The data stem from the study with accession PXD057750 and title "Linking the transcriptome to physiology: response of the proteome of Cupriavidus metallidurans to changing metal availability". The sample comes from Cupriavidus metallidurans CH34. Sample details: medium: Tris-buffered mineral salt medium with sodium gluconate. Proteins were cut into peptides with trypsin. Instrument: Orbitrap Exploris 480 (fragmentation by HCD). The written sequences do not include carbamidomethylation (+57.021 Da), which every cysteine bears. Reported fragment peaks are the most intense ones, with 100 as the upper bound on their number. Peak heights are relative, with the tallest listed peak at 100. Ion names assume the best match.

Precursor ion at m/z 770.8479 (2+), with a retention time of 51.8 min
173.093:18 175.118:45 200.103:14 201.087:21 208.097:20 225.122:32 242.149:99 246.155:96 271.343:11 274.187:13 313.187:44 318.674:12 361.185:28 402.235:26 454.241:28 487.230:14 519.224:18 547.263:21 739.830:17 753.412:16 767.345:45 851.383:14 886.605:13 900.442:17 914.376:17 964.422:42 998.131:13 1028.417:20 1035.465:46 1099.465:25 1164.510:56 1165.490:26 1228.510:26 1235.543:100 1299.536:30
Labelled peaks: 173.093 is int(AE-CO) | 175.118 is y1 | 200.103 is int(QA) | 201.087 is int(AE) | 225.122 is b2-NH3 | 242.149 is b2 | 246.155 is y2 | 313.187 is b3 | 361.185 is y3 | 547.263 is y4 | 767.345 is y6 | 914.376 is y7 | 964.422 is y8-CH4SO | 1028.417 is y8 | 1035.465 is y9-CH4SO | 1099.465 is y9 | 1164.510 is y10-CH4SO | 1228.510 is y10 | 1235.543 is y11-CH4SO | 1299.536 is y11
Putative peptide: LQAEANM[+15.9949]GYWDAR (very high, 99%)
Modifications: oxidation on M7; Calculated mass: 1539.6776 Da; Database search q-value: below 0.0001; Observed mass: 1539.681 Da; Order taken from the database: L1-Q2, G8-Y9